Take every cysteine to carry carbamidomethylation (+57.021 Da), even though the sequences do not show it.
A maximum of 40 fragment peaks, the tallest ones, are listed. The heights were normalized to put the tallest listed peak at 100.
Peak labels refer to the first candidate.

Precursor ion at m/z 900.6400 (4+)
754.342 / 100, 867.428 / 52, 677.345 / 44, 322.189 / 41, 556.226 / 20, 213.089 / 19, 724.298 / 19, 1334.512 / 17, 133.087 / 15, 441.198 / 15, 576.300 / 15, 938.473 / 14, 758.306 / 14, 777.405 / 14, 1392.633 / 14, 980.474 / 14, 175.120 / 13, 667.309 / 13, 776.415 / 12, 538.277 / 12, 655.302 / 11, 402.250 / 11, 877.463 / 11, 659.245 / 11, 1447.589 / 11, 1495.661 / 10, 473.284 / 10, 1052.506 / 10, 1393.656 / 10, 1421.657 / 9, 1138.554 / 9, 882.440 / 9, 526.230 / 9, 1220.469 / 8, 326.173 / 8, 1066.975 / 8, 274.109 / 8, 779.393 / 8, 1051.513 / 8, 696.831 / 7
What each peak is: y(1)+ +R at 175.120, y(2)+ +F at 322.189, y(5)+ +ETD at 667.309, y(6)+ +S at 754.342, y(7)+ +I at 867.428, y(9)+ +NA at 1052.506, y(12)++ +PEN at 696.831, internal-PD at 213.089, internal-IPD at 326.173, internal-PDID at 441.198, internal-PENNA at 526.230, internal-PDIDD at 556.226, internal-PDIDDV at 655.302
Best candidate: (carb)-ICKDDFDNDNIPDIDDVCPENNAISETDFR
Posterior probability: 90%
Could also be: none found
Modifications: carbamylation on the N-terminus
Calculated monoisotopic mass: 3598.5100 Da
Error: +5.8 ppm
Protein's organism: Homo sapiens
Observed mass: 3598.531 Da
Order not shown by the fragments: I1-C18, P19-N21, N22-A23, E26-D28

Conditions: Species sampled: Homo sapiens. Peptide fragmentation: HCD.